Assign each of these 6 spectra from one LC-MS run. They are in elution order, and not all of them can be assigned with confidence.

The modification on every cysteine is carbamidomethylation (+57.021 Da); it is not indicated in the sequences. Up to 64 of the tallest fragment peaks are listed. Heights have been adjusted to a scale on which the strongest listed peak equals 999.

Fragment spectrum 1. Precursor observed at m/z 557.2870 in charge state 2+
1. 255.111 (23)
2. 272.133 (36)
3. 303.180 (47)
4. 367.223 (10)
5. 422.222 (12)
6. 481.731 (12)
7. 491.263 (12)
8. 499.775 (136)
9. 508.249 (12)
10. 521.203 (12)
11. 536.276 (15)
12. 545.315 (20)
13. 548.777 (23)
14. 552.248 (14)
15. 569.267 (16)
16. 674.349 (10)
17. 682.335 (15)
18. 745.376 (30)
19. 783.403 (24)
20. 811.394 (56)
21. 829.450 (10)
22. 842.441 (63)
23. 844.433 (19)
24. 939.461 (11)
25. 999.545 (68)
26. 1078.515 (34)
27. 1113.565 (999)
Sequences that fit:
1. DRPAEIEQR, probability 99%
Molecular formula: C45H76N16O17 | Precursor neutral mass: 1112.559 Da
Interpreted peaks:
303.180,y2
545.315,y4
674.349,y5
745.376,y6
842.441,y7
499.775,y8²⁺
272.133,b2
569.267,b5
811.394,b7
939.461,b8
491.263,y8-NH3²⁺
255.111,b2-NH3
422.222,b4-H2O
552.248,b5-NH3
783.403,a7
548.777,precursor-NH3²⁺
1113.565,precursor

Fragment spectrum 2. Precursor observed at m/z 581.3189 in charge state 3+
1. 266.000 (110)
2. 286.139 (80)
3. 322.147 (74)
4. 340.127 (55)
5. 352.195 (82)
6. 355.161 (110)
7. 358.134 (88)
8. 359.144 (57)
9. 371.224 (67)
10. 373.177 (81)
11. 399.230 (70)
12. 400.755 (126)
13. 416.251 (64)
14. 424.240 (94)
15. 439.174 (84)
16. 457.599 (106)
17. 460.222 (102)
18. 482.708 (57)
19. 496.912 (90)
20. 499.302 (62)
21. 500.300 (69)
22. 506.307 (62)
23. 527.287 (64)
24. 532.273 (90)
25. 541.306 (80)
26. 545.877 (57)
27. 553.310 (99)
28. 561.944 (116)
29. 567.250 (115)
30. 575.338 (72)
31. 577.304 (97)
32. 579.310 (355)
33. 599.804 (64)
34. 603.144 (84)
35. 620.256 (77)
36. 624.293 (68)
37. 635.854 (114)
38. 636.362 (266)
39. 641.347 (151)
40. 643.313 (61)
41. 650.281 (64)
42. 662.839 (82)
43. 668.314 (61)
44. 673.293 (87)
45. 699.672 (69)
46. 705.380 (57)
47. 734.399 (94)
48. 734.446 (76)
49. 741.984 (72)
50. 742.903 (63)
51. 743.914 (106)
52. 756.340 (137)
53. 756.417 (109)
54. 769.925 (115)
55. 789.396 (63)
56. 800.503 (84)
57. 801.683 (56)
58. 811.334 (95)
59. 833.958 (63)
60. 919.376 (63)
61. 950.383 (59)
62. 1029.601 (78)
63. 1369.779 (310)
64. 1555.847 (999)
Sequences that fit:
1. SVADVLQNDPTVRVTK, probability 90%
Molecular formula: C74H128N22O26 | Precursor neutral mass: 1740.935 Da
Interpreted peaks:
800.503,y7
400.755,y7²⁺
579.310,y10²⁺
635.854,y11²⁺
1369.779,y12
742.903,y13²⁺
1555.847,y14
373.177,b4
734.399,y13-NH3²⁺
769.925,y14-NH3²⁺
355.161,b4-H2O
286.139,VAD internal
358.134,QND internal

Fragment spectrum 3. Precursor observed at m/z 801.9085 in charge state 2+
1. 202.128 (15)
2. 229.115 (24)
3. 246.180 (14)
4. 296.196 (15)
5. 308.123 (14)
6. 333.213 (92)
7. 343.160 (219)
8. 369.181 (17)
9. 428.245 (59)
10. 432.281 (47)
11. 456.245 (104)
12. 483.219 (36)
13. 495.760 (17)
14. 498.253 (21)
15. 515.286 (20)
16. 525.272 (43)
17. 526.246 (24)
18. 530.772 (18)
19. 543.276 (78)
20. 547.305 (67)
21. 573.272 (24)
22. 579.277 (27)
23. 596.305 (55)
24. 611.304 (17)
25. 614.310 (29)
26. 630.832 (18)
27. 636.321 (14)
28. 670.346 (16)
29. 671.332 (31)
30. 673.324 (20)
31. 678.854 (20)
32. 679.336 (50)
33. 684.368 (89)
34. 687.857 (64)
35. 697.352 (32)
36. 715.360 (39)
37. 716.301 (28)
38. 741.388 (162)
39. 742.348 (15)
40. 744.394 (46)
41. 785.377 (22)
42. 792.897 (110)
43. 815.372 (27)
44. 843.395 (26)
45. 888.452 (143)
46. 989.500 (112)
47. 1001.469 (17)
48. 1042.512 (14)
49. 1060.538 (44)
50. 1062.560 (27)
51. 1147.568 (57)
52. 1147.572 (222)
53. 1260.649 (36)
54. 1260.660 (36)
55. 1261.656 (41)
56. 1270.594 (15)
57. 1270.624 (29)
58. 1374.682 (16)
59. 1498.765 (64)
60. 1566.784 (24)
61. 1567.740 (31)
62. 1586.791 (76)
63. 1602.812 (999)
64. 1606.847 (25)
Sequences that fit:
1. DLNLSATFGHDVSVK, probability 99%
Molecular formula: C70H111N19O24 | Precursor neutral mass: 1601.802 Da
Interpreted peaks:
246.180,y2
333.213,y3
432.281,y4
547.305,y5
684.368,y6
741.388,y7
888.452,y8
989.500,y9
1060.538,y10
530.772,y10²⁺
1147.572,y11
1260.660,y12
630.832,y12²⁺
1374.682,y13
687.857,y13²⁺
744.394,y14²⁺
229.115,b2
343.160,b3
456.245,b4
543.276,b5
614.310,b6
715.360,b7
1270.594,b12
678.854,y13-H2O²⁺
525.272,b5-H2O
526.246,b5-NH3
596.305,b6-H2O
697.352,b7-H2O
792.897,precursor-H2O²⁺
1602.812,precursor
1261.656,y12 M+1

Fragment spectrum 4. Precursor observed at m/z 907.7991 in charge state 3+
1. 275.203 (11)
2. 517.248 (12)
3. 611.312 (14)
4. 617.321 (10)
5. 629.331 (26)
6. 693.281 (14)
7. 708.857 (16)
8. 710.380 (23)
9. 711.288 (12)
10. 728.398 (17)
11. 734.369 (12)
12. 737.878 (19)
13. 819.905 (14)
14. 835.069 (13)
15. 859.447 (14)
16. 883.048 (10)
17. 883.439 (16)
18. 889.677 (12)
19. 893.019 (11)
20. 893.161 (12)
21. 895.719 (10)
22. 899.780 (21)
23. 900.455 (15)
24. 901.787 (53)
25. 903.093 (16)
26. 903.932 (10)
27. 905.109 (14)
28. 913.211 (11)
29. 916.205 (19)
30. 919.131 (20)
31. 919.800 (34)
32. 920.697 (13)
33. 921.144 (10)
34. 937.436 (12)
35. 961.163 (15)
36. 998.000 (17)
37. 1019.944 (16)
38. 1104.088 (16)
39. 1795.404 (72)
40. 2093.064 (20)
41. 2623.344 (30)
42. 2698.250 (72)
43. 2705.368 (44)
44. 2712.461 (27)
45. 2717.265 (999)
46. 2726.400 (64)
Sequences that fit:
1. NGKDTIVMILYGGNQDLRPETATSK, probability 60%
Precursor neutral mass: 2720.375 Da
Interpreted peaks:
708.857,y13²⁺
2093.064,y19
629.331,b6
728.398,b7
859.447,b8
611.312,b6-H2O
710.380,b7-H2O
901.787,precursor-H2O³⁺

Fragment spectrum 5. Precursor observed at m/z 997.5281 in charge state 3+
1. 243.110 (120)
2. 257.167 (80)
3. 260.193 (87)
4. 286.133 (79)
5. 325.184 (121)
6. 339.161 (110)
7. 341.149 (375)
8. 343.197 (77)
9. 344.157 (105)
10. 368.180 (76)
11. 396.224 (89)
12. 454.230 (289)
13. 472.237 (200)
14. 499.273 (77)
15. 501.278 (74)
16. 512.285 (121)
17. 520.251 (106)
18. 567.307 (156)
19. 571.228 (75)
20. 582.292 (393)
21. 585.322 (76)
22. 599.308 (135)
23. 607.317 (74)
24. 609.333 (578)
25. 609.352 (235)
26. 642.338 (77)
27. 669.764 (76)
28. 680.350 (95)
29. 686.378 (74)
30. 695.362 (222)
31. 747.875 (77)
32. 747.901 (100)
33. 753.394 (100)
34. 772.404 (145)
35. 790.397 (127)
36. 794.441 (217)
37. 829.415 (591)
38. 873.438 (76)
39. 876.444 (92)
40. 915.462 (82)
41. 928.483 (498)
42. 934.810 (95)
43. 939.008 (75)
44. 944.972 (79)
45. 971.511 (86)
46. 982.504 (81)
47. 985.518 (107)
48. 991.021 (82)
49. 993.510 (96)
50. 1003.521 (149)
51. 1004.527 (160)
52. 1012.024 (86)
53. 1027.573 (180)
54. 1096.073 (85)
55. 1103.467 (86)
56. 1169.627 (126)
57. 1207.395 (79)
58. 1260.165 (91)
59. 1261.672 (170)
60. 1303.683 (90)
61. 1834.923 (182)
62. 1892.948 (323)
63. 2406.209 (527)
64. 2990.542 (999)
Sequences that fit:
1. LGTAEIESALVAHETVAEAAVVGYPHDIK, probability 90%
Molecular formula: C133H212N34O44 | Precursor neutral mass: 2989.562 Da
Interpreted peaks:
260.193,y2
512.285,y4
609.333,y5
772.404,y6
829.415,y7
928.483,y8
1027.573,y9
1169.627,y11
1003.521,y19²⁺
2406.209,y23
1260.165,y24²⁺
343.197,b4
472.237,b5
585.322,b6
985.518,b10
1892.948,b19
982.504,b20²⁺
944.972,y18-H2O²⁺
325.184,b4-H2O
454.230,b5-H2O
567.307,b6-H2O
2990.542,precursor

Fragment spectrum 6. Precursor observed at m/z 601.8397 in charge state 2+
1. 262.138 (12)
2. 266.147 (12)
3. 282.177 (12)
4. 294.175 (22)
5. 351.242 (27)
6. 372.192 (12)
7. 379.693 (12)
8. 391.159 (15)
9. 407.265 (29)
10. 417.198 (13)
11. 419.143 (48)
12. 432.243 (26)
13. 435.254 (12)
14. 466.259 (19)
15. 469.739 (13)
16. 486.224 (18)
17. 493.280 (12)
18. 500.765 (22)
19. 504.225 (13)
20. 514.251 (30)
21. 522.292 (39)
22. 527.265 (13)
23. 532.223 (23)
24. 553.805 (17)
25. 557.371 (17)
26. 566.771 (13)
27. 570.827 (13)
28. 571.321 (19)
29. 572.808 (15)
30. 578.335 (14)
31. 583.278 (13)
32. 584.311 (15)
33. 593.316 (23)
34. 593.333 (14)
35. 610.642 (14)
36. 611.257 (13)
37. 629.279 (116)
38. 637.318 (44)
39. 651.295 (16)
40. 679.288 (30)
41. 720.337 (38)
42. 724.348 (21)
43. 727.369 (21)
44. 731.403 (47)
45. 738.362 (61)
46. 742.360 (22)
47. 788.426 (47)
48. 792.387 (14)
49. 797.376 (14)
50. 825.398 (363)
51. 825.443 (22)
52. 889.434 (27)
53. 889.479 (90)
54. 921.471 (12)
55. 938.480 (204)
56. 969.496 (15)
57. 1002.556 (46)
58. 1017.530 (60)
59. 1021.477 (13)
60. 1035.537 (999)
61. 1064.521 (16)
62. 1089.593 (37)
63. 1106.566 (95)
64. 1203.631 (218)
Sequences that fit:
1. LSLTGWLLGDK, probability 90%
Molecular formula: C56H91N13O16 | Precursor neutral mass: 1201.665 Da
Interpreted peaks:
262.138,y2
432.243,y4
731.403,y6
788.426,y7
889.479,y8
1002.556,y9
1089.593,y10
593.333,precursor-NH3²⁺

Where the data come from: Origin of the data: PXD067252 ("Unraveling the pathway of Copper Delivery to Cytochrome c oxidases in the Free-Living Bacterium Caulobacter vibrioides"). Organism: Caulobacter vibrioides NA1000. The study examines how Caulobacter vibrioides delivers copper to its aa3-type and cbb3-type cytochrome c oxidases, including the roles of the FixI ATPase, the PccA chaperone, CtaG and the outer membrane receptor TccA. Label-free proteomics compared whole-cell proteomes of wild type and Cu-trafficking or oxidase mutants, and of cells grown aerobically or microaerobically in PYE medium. Sample details: strain: NA1000; material: whole cells. Cleavage enzyme: trypsin. Source instrument: timsTOF Pro.